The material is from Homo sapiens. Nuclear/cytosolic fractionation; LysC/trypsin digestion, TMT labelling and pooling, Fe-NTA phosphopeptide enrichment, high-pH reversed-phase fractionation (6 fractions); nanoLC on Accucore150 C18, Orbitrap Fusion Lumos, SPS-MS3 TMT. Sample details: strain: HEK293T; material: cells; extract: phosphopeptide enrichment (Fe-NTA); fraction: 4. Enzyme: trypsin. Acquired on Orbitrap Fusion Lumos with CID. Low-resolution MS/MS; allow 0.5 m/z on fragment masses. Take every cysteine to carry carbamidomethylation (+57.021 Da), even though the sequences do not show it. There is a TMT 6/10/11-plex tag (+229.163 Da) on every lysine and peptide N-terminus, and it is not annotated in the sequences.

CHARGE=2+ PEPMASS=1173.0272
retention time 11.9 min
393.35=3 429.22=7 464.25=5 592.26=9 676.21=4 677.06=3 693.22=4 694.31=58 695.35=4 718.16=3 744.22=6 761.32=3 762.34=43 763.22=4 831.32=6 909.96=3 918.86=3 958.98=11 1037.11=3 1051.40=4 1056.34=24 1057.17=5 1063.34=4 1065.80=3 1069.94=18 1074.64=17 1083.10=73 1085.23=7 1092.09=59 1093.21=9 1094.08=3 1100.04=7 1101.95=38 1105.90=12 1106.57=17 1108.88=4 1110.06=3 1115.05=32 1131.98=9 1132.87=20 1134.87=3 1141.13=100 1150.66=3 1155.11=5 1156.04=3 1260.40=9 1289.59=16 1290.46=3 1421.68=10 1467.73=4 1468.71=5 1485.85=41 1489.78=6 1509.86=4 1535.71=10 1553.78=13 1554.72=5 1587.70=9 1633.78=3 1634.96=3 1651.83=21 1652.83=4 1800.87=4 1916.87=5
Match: YAQTS(+79.97)PQGM(+15.99)PQHPPAPQGQ [98%]
Modifications: phosphorylation on S5 and oxidation on M9 | Calculated monoisotopic mass: 2344.0510 Da | Precursor error: -4.8 ppm | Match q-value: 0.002 | Source protein: Far upstream element-binding protein 1 (FUBP1, Q96AE4) | Taxon: Homo sapiens
Fragment assignments:
mz,ion
429.22,y4
694.31,y7
831.32,y8
1056.34,y10
1260.40,y12
1485.85,y14
393.35,b1
464.25,b2
592.26,b3
693.22,b4
1289.59,b9
1651.83,b12
1916.87,b15
1467.73,y14-H2O
1468.71,y14-NH3
762.34,b5-H3PO4
1553.78,b12-H3PO4
1633.78,b12-H2O
909.96,b15-H3PO4++
695.35,y7 13C
763.22,b5-H3PO4 13C
1057.17,y10 13C
1290.46,b9 13C
1634.96,b12-H2O 13C